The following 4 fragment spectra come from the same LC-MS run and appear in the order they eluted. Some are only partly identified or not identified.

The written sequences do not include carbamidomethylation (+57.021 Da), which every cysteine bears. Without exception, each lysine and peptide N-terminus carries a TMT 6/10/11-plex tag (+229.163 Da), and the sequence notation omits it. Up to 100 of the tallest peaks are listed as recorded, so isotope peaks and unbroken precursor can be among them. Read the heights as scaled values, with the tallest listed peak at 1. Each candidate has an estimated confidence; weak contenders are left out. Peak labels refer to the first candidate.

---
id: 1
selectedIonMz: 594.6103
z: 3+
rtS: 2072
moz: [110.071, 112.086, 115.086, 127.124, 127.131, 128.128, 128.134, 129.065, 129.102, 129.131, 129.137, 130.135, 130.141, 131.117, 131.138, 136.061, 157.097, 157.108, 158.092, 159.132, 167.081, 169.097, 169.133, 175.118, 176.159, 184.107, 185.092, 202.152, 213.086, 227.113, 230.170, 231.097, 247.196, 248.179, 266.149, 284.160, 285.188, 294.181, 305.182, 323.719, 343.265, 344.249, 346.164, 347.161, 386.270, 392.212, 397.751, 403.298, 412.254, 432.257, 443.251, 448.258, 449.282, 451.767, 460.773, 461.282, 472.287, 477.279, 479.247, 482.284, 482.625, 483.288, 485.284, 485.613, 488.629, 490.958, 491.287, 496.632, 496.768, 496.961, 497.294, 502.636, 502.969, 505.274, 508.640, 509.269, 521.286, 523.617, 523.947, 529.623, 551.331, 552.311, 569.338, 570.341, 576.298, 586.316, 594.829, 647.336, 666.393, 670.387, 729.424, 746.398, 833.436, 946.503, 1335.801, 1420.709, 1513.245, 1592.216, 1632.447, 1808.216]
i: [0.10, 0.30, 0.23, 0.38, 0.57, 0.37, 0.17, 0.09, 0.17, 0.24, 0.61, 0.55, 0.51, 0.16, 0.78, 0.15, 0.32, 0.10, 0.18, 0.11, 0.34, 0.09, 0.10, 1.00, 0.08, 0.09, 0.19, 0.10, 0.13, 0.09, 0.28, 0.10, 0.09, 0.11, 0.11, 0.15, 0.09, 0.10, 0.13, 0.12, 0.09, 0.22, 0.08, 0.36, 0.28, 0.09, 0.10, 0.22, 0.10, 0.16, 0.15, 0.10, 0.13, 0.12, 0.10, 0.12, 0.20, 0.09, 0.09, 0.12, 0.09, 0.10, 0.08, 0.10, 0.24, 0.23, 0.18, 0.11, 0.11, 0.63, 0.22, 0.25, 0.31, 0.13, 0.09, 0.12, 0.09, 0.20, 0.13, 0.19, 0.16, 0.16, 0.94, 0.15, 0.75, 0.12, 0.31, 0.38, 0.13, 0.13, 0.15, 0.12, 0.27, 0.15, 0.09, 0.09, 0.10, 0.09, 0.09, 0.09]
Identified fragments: no assignments
Plausible peptides: no confident match
Measured neutral mass: 1780.809 Da

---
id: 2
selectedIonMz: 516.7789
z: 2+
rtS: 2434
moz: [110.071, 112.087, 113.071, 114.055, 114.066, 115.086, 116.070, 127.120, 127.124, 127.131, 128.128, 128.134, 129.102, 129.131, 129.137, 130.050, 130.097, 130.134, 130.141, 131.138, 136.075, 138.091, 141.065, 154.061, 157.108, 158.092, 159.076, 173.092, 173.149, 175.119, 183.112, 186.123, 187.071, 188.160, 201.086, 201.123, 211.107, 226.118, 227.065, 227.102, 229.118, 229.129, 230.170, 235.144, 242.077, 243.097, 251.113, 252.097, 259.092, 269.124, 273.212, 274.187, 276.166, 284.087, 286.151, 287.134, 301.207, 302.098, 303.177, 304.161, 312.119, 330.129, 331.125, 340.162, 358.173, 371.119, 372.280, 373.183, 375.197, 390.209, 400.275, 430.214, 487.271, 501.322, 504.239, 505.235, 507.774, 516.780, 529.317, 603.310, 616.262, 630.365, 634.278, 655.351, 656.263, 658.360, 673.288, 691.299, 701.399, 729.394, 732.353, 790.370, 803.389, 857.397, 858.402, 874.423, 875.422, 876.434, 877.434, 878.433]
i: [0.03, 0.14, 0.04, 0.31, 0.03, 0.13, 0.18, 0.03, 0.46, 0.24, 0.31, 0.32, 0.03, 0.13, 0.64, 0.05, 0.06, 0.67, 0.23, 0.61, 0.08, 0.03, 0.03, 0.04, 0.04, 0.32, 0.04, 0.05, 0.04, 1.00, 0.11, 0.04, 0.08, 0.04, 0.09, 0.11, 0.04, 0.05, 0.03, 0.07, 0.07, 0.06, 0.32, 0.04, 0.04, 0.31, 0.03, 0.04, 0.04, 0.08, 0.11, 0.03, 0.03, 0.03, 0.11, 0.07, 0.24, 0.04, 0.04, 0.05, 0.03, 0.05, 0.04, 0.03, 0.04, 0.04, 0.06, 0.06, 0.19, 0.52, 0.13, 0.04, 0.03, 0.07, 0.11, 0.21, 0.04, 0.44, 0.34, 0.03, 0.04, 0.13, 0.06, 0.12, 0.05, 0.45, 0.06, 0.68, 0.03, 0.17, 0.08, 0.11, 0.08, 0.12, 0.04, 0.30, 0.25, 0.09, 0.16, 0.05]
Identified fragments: 175.12 y1+, 304.16 y2+, 375.20 y3+, 504.24 y4+, 732.35 y6+, 301.21 b1+, 400.28 b2+, 529.32 b3+, 658.36 b4+, 729.39 b5+, 157.11 y1-H2O+, 158.09 y1-NH3+, 286.15 y2-H2O+, 287.13 y2-NH3+, 358.17 y3-NH3+, 616.26 y5-NH3+, 273.21 a1+, 372.28 a2+, 501.32 a3+, 630.37 a4+, 701.40 a5+, 507.77 parent-H2O++, 516.78 parent++, 312.12 internal EEA-H2O, 330.13 internal EEA, 112.09 imm. R-NH3, 230.17 cleaved tag, 127.12 reporter ion, 127.12 reporter ion, 127.13 reporter ion, 128.13 reporter ion, 128.13 reporter ion, 129.13 reporter ion, 129.14 reporter ion, 130.13 reporter ion, 130.14 reporter ion, 131.14 reporter ion
Plausible peptides: {"AVEEAER": "good"}
Mods: only the fixed ones
Elemental formula: C40[13C]4H74N11[15N]O16
Calculated mass: 1031.5450 Da
Mass error: -1.7 ppm
From protein: Ubiquitin carboxyl-terminal hydrolase 8 (USP8, P40818)
Protein positions: 98-104
Measured neutral mass: 1031.543 Da
Order not fixed by the main ion series: none

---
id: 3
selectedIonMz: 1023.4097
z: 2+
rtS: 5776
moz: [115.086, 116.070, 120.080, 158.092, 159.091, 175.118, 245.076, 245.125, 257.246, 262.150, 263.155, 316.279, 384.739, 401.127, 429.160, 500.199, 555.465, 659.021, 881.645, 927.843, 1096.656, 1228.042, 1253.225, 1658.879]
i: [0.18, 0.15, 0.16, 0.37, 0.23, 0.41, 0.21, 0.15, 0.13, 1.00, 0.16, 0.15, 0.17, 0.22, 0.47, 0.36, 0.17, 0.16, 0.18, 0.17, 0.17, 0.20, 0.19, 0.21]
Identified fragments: no assignments
Plausible peptides: unknown
Measured neutral mass: 2044.805 Da

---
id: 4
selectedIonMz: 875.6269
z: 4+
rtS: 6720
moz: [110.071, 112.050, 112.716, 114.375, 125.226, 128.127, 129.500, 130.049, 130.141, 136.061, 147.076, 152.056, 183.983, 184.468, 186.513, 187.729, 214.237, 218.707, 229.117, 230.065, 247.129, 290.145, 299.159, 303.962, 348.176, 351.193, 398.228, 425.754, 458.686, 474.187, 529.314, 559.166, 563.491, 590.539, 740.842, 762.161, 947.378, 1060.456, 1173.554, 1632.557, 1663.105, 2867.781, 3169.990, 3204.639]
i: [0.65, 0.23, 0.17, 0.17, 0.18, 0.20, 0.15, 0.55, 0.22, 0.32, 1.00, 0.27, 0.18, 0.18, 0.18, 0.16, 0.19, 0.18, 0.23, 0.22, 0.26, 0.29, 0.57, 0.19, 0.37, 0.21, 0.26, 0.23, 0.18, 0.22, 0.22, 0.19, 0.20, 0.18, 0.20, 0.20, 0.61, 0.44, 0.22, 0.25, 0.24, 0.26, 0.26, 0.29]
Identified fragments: 147.08 y1+, 947.38 b7+, 1060.46 b8+, 1173.55 b9+, 740.84 b12-H2O++, 110.07 imm. H, 128.13 reporter ion, 130.14 reporter ion
Plausible peptides: {"DDGDEEGLLTHSEEELEHSQDTDADDGALQ": "tentative"}
Measured neutral mass: 3498.478 Da

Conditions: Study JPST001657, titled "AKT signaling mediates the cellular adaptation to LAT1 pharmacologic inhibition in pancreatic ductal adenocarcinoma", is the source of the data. The sample was prepared from Homo sapiens. The study asks how pancreatic cancer cells adapt to pharmacologic inhibition of the amino acid transporter LAT1. MIA PaCa-2 cells were treated with the LAT1 inhibitor JPH203, and a second experiment combined it with the AKT inhibitor MK-2206. Each experiment is one TMT-multiplexed set: the phosphoproteomics set was enriched by IMAC and run as several fractions, and the combination set was run as two runs. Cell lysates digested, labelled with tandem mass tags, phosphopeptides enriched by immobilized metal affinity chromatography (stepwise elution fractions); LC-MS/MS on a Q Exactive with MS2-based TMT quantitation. Digestion of the proteins employed trypsin. The instrument was Q Exactive.